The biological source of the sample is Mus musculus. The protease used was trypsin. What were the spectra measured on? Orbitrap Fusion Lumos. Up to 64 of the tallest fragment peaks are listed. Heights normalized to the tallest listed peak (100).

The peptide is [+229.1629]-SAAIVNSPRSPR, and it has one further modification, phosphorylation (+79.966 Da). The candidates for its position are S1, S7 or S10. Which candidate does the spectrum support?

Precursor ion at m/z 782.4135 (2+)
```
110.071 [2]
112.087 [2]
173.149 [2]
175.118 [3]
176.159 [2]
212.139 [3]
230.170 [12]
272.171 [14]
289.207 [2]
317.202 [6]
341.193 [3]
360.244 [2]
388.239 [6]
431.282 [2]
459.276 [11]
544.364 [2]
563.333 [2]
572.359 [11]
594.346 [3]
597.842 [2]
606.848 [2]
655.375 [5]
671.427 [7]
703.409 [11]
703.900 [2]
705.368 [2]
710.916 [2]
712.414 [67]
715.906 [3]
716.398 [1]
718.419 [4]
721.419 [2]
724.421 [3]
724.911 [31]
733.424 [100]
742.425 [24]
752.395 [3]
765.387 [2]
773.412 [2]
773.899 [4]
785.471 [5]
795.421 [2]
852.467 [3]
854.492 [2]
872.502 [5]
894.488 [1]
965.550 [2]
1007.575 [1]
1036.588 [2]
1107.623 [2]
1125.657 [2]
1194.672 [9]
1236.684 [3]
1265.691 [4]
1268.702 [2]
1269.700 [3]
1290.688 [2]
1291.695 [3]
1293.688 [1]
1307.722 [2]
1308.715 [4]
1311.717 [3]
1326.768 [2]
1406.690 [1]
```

Localized to S10: [+229.1629]-SAAIVNSPRS[+79.9663]PR. S10, not S7, is consistent with b9++ at 563.333, b7 at 872.502 and b9 at 1125.657. On the basis of b3 at 459.276, b4 at 572.359 and b5 at 671.427, the site that fits is S10, not S1.

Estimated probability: 0.99
Interpreted peaks: {"175.12": "y1", "272.17": "y2", "317.20": "b1", "388.24": "b2", "459.28": "b3", "572.36": "b4", "671.43": "b5", "785.47": "b6", "872.50": "b7", "1125.66": "b9", "563.33": "b9++", "341.19": "y3-H3PO4", "594.35": "y5-H3PO4", "795.42": "y7-H3PO4", "894.49": "y8-H3PO4", "1007.58": "y9-H3PO4", "854.49": "b7-H2O", "1194.67": "b10-H3PO4", "597.84": "b10-H3PO4++", "289.21": "a1", "360.24": "a2", "431.28": "a3", "544.36": "a4", "733.42": "p-H3PO4++", "773.41": "p-H2O++", "773.90": "p-NH3++", "112.09": "R-NH3 immonium", "230.17": "tag ion"}